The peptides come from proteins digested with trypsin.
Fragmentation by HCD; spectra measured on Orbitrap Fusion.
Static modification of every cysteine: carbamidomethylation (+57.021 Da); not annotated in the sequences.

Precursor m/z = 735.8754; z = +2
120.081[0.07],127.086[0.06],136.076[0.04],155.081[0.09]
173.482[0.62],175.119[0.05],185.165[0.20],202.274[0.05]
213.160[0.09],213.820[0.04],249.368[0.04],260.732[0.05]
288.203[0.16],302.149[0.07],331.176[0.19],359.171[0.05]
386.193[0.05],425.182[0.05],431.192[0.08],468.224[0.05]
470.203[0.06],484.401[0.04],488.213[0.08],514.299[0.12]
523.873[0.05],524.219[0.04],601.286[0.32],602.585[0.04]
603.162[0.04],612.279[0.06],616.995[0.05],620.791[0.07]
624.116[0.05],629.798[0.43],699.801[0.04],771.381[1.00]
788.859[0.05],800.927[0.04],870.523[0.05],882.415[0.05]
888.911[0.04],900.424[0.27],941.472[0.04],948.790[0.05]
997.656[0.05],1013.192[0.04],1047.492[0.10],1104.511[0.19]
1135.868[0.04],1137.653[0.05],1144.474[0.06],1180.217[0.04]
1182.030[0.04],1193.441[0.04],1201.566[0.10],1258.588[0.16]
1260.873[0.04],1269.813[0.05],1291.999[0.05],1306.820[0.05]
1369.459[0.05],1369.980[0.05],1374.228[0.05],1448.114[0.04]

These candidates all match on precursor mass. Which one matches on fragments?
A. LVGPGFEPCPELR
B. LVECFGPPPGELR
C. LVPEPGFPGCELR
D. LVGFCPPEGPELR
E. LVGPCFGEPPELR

Option A, LVGPGFEPCPELR.

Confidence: 0.99
Matched peaks: 175.12 = y1, 288.20 = y2, 514.30 = y4, 771.38 = y6, 386.19 = y6^2, 900.42 = y7, 1047.49 = y8, 1104.51 = y9, 1201.57 = y10, 601.29 = y10^2, 1258.59 = y11, 629.80 = y11^2, 213.16 = b2, 882.42 = y7-H2O, 620.79 = y11-H2O^2, 185.17 = a2, 127.09 = int(GP-CO), 155.08 = int(GP), 302.15 = int(PGF), 359.17 = int(GPGF), 431.19 = int(PGFE), 120.08 = immonium F